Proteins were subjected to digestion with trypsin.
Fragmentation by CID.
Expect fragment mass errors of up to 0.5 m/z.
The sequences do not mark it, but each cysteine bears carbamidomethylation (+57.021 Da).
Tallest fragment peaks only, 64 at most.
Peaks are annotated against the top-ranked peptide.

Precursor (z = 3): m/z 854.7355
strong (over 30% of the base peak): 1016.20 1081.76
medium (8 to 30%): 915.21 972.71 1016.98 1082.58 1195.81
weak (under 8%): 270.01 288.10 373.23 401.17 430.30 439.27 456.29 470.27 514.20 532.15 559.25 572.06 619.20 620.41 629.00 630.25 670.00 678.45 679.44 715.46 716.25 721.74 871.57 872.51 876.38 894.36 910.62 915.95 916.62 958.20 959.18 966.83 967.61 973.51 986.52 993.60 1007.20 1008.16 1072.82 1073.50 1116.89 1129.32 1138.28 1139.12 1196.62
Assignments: 430.30 = y4; 630.25 = y6 +AE; 871.57 = y8 +QL; 572.06 = y10²⁺ +RD; 629.00 = y11²⁺ +N; 678.45 = y12²⁺ +V; 915.21 = y16²⁺; 972.71 = y17²⁺ +D; 1016.20 = y18²⁺ +S; 1081.76 = y19²⁺ +M; 1138.28 = y20²⁺ +L; 1195.81 = y21²⁺ +D; 401.17 = b4; 532.15 = b5 +M; 894.36 = b8 +SDC; 514.20 = b5-H2O; 373.23 = a4; 872.51 = y8 isotope
Plausible peptides: {"ATDLMSDCPSEVNRDQLAEVGVR": "confident"}
PTMs: only the fixed ones | Theoretical neutral mass: 2561.1850 Da | Intensity explained: 70% | Neutral mass: 2561.185 Da | Residues the ladder does not order: A1-T2, P9-E11, R14-D15, Q16-L17, A18-E19, V20-R23